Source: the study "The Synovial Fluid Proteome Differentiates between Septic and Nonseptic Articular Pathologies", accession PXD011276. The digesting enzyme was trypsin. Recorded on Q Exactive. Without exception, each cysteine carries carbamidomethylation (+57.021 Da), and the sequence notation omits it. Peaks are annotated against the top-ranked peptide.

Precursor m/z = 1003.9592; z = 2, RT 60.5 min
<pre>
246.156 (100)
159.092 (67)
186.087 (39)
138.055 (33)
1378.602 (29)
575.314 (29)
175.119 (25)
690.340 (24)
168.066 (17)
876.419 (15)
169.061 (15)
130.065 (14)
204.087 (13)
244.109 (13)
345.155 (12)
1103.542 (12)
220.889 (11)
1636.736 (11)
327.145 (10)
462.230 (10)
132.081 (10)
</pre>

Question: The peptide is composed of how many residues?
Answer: Residue count: 17.

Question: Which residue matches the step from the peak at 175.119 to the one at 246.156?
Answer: It works out to 71.037, which fits alanine (A) (residue mass 71.037).

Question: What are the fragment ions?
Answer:
m/z 159.09: immonium W
m/z 169.06: b2-NH3
m/z 175.12: y1
m/z 186.09: b2
m/z 244.11: int. WG
m/z 246.16: y2
m/z 327.15: int. WGT-H2O
m/z 345.16: int. WGT
m/z 462.23: y4
m/z 575.31: y5
m/z 690.34: y6
m/z 876.42: y7
m/z 1103.54: y9
m/z 1378.60: y11

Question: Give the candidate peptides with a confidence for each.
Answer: GQWGTVCDNLWDLTDAR - 0.99

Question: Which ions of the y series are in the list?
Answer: y1, y2, y4, y5, y6, y7, y9 and y11.

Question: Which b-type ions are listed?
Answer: b2.

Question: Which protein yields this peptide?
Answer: Galectin-3-binding protein (LGALS3BP, A0A3Q2I8H8), residues 43 to 59.